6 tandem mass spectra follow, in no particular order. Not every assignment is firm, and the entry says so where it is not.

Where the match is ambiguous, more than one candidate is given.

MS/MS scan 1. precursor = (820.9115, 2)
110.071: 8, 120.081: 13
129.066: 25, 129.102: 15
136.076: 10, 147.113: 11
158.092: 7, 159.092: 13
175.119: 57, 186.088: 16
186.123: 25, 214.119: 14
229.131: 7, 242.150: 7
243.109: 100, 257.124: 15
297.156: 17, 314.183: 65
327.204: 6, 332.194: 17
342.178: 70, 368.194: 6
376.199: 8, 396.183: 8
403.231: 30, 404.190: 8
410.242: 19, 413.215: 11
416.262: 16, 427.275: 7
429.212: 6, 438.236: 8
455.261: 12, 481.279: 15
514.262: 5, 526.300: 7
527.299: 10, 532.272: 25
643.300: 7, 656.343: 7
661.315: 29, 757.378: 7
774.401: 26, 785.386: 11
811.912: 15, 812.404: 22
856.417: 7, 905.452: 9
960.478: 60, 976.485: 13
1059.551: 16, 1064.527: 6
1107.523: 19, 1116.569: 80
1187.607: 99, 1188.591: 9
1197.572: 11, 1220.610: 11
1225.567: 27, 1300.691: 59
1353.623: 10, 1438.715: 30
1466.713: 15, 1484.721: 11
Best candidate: AGGAFLMAGQVAEQLR and a sodium ion in place of a proton (+21.982 Da), position not fixed by the fragments
Estimated confidence: highly likely, 90%
Ion assignments: 175.12 is y1; 1438.72 is y13-17; 1225.57 is b13; 129.07 is b2; 812.40 is precursor-17^2; 1107.52 is y10-17; 186.09 is b3; 416.26 is y3; 257.12 is b4; 1466.71 is b15; 811.91 is precursor-18^2; 120.08 is Imm-F; 976.49 is y9-17; 1197.57 is a13; 1220.61 is y11-17; 1353.62 is b14; 905.45 is y8-17; 376.20 is a5; 404.19 is b5; 158.09 is a3; 229.13 is a4

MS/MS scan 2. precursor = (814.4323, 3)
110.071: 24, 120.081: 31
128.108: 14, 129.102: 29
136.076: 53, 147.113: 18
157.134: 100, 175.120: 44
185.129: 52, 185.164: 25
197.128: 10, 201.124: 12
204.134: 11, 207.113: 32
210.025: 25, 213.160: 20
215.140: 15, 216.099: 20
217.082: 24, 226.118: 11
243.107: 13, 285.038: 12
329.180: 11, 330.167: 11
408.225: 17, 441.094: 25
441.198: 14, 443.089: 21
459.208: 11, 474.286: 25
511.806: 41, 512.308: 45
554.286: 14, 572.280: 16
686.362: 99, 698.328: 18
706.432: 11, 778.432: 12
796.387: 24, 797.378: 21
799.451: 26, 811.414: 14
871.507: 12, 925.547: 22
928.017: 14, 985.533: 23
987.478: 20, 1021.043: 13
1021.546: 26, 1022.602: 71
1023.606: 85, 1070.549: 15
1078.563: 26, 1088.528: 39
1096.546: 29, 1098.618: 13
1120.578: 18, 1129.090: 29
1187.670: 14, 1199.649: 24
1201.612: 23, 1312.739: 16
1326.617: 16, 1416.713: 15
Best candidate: ALTDADNSVNKLTNK[Carbamidomethyl]LPDLWR
Estimated confidence: more likely than not, 75%
Lower-ranked matches: none of these (less likely, 25%)
Ion assignments: 157.13 is a2; 686.36 is y5; 185.13 is b2; 175.12 is y1; 1129.09 is y19^2; 799.45 is y6; 1078.56 is y18^2; 1021.55 is y17^2 M+1; 474.29 is y3; 1199.65 is y9; 985.53 is y16^2; 1120.58 is y19-17^2; 1312.74 is y10; 572.28 is y4-17; 928.02 is y15^2; 1021.04 is y17^2; 1098.62 is y8; 330.17 is internal-LTD

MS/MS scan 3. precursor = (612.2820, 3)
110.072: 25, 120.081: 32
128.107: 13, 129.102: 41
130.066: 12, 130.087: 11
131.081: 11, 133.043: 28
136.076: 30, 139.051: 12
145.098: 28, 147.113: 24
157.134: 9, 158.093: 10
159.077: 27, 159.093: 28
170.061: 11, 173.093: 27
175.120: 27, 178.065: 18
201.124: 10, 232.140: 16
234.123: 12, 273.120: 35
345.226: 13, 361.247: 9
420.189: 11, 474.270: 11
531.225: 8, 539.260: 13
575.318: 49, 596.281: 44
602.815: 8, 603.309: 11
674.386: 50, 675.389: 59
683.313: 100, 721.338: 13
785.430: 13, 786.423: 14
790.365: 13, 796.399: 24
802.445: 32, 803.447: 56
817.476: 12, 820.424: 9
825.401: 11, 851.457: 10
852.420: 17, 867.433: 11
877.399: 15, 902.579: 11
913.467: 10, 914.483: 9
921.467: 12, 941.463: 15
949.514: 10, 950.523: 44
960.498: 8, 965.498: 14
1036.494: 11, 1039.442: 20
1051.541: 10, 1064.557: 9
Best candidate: RIS[Phospho]IGGGSC[Carbamidomethyl]AISGGYGSR
Estimated confidence: more likely than not, 80%
Lower-ranked matches: none of these (less likely, 20%)
Ion assignments: 683.31 is y7; 596.28 is y6; 136.08 is Imm-Y; 133.04 is Imm-C(cam); 175.12 is y1; 796.40 is y8; 1039.44 is b10; 941.46 is b10-98; 721.34 is b7; 539.26 is y5; 790.37 is b8-18; 867.43 is y9; 158.09 is y1-17

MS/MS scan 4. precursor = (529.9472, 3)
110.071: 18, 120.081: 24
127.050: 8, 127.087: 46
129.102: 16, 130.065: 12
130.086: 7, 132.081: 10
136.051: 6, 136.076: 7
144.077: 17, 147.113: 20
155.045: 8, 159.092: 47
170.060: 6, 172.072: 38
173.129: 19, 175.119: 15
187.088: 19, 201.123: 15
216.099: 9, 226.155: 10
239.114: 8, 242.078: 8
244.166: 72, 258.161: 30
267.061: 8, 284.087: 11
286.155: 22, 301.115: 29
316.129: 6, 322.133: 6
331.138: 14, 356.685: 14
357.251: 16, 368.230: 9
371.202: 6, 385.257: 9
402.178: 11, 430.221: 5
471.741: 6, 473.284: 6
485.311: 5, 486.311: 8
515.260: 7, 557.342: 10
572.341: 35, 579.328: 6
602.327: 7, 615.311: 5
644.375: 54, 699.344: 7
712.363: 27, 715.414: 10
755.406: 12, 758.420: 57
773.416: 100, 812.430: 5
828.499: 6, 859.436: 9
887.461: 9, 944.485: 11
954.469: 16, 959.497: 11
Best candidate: H[Oxidation]PSAHDVILEGAGLR
Estimated confidence: less likely, 15%
Lower-ranked matches: HPSAH[Oxidation]DVILEGAGLR (less likely, 15%); HP[Oxidation]SAHDVILEGAGLR (less likely, 10%); none of these (about even, 60%)
Positional isomers that this scan does not fully resolve.
Ion assignments (best match): 110.07 is Imm-H; 175.12 is y1; 331.14 is b6^2; 715.41 is y7; 602.33 is y6; 473.28 is y5; 828.50 is y8; 322.13 is b6-18^2

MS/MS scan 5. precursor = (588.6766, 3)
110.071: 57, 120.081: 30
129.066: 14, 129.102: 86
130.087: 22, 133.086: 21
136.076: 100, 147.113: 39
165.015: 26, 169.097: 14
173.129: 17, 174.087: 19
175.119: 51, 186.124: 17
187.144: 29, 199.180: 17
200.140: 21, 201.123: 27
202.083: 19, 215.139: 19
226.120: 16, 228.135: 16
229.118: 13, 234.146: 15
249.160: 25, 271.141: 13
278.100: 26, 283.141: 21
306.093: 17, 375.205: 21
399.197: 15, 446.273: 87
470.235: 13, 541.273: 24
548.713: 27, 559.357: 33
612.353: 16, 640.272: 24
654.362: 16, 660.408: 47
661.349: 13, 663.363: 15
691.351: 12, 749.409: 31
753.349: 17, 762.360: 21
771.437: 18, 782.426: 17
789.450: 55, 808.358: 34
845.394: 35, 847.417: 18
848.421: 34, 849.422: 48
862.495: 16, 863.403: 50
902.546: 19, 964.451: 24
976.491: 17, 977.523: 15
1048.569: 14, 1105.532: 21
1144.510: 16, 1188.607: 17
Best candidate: NLLRN[Deamidated]HIIKDQLASK
Estimated confidence: about even, 50%
Lower-ranked matches: N[Deamidated]LLRNHIIKDQLASK (about even, 45%)
Positional isomers that this scan does not fully resolve.
Ion assignments (best match): 129.10 is y1-18; 110.07 is Imm-H; 789.45 is y7; 147.11 is y1; 749.41 is b6; 201.12 is y4-17^2; 249.16 is b4^2; 130.09 is y1-17; 200.14 is a2; 375.21 is b6^2; 902.55 is y8; 771.44 is y7-18; 612.35 is b5; 862.50 is b7; 228.14 is b2; 234.15 is y2; 661.35 is y6

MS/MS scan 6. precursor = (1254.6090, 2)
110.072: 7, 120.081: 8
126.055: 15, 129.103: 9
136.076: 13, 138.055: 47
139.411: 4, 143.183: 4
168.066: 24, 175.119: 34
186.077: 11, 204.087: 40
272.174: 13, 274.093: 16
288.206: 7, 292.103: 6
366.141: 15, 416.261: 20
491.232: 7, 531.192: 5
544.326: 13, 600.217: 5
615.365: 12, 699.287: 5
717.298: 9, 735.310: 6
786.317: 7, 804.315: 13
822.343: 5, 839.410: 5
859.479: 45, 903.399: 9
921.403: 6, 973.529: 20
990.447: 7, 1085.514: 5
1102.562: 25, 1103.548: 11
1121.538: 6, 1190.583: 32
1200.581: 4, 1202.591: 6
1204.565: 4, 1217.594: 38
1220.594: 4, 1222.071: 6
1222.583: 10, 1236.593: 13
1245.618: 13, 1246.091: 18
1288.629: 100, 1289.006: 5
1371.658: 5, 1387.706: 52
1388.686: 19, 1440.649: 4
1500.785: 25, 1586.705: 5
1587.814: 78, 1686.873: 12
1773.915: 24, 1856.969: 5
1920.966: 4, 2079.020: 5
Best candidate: VSN[Deamidated]GAGTM[Oxidation]SVSLVADENPFAQGALR
Estimated confidence: highly likely, 90%
Ion assignments: 1288.63 is y12; 1587.81 is y15; 1387.71 is y13; 859.48 is y8; 1217.59 is y11; 175.12 is y1; 1102.56 is y10; 1500.79 is y14; 1773.92 is y17; 416.26 is y4; 973.53 is y9; 1246.09 is precursor-17^2; 1245.62 is precursor-18^2; 544.33 is y5; 804.32 is b9-18; 615.37 is y6; 1686.87 is y16; 717.30 is b8-18; 903.40 is b10-18; 120.08 is Imm-F; 288.21 is y2; 735.31 is b8; 1202.59 is b13-18; 921.40 is b10; 822.34 is b9; 2079.02 is y20; 1920.97 is y18; 1220.59 is b13; 1200.58 is y11-17

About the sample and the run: The sample under study is from Homo sapiens. The study asks how the expression level of the dominant keratin 14 R125P mutation, which causes epidermolysis bullosa simplex, reshapes the adhesome and matrisome. Integrin adhesion complexes were isolated from isogenic human keratinocyte lines expressing defined ratios of wild-type and mutant K14 and quantified by label-free spectral-count proteomics. The proteins underwent trypsin digestion. The mass spectrometer was Q Exactive HF.